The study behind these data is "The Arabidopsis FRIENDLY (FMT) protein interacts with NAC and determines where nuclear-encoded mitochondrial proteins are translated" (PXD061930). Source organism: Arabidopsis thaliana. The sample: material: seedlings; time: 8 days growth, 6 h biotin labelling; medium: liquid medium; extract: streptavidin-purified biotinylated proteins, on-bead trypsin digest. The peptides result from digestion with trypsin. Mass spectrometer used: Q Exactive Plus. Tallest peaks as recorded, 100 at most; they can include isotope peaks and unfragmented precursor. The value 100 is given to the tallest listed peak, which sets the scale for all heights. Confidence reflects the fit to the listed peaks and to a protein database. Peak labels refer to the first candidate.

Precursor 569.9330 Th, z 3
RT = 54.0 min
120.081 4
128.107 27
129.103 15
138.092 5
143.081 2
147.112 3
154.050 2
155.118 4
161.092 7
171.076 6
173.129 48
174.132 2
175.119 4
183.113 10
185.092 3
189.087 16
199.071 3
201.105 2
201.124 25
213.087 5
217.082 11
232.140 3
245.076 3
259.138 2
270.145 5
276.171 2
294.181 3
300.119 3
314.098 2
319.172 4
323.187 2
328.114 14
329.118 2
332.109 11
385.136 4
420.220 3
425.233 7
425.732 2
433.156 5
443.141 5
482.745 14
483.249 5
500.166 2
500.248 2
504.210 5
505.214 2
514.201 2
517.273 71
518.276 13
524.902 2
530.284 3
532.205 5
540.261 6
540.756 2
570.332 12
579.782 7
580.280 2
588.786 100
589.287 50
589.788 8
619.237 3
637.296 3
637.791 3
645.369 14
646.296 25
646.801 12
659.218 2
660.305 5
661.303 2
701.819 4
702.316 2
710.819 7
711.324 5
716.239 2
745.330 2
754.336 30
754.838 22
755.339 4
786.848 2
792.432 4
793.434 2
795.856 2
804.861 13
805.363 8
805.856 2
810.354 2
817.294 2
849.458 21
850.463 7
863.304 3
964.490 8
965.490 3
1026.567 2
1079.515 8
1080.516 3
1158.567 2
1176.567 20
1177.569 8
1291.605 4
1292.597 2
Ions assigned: 175.119 (y1+); 232.140 (y2+); 319.172 (y3+); 420.220 (y4+); 517.273 (y5+); 259.138 (y5++); 645.369 (y6+); 323.187 (y6++); 792.432 (y7+); 849.458 (y8+); 425.233 (y8++); 964.490 (y9+); 482.745 (y9++); 1079.515 (y10+); 540.261 (y10++); 1176.567 (y11+); 588.786 (y11++); 1291.605 (y12+); 646.296 (y12++); 710.819 (y13++); 754.336 (y14++); 804.861 (y15++); 201.124 (b2+); 500.248 (y5-NH3+); 1158.567 (y11-H2O+); 579.782 (y11-H2O++); 637.296 (y12-H2O++); 701.819 (y13-H2O++); 745.330 (y14-H2O++); 795.856 (y15-H2O++); 183.113 (b2-H2O+); 270.145 (b3-H2O+); 173.129 (a2+); 161.092 (internal TS-CO); 171.076 (internal TS-H2O); 185.092 (internal DP-CO); 189.087 (internal TS); 199.071 (internal SE-H2O); 213.087 (internal DP); 217.082 (internal SE); 245.076 (internal ED); 276.171 (internal FK); 314.098 (internal SED-H2O); 328.114 (internal DPD); 332.109 (internal SED); 385.136 (internal PDDG); 433.156 (internal TSED); 443.141 (internal DPDD); 532.205 (internal PDDGF); 120.081 (imm(F)); 174.132 (a2+ iso1); 329.118 (internal DPD iso1); 425.732 (y8++ iso1); 483.249 (y9++ iso1); 518.276 (y5+ iso1); 580.280 (y11-H2O++ iso1); 589.287 (y11++ iso1); 589.788 (y11++ iso2); 646.801 (y12++ iso1); 702.316 (y13-H2O++ iso1); 711.324 (y13++ iso1); 754.838 (y14++ iso1); 755.339 (y14++ iso2); 793.434 (y7+ iso1); 805.363 (y15++ iso1); 850.463 (y8+ iso1); 965.490 (y9+ iso1); 1080.516 (y10+ iso1); 1177.569 (y11+ iso1)
Best match: VTSEDPDDGFKPTSGR (prob. 0.99)
Elemental formula: C71H110N20O29
Measured neutral mass: 1706.777 Da
Order not fixed by the main ion series: none